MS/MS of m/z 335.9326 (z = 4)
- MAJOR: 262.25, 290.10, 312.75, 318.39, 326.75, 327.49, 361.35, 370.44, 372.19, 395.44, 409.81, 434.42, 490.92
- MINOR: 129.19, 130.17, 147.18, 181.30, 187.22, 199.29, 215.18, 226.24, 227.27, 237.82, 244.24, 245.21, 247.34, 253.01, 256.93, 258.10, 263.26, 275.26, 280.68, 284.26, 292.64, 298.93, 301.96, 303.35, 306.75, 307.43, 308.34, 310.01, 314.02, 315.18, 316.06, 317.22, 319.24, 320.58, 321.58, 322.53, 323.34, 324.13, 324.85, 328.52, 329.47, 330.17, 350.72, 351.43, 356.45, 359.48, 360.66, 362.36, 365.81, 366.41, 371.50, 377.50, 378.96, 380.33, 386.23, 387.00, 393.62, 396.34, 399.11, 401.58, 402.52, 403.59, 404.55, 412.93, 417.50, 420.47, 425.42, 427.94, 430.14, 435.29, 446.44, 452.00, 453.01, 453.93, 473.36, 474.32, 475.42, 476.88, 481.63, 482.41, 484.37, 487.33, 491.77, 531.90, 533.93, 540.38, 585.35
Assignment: HHVIHDQLVDK, probability 0.99
Chemical formula: C59H93N19O17
Monoisotopic mass: 1339.6997 Da
Share of listed intensity explained: 39%
Bond coverage: 8 of 10
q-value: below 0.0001
Labelled peaks: 147.18 [y1+]; 247.34 [a2+ or b6+++]; 262.25 [y2+]; 275.26 [b2+]; 290.10 [b7+++]; 312.75 [b5++]; 361.35 [y3+]; 362.36 [y3+ iso1]; 370.44 [b6++]; 434.42 [b7++]; 474.32 [y4+]; 475.42 [y4+ iso1]; 487.33 [b4+]; 490.92 [b8++]

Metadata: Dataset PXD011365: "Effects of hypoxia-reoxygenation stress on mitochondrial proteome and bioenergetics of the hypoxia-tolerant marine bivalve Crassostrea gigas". This sample is of Magallana gigas origin. Enzymatic digestion was performed using trypsin. Low-resolution MS/MS; allow 0.5 m/z on fragment masses.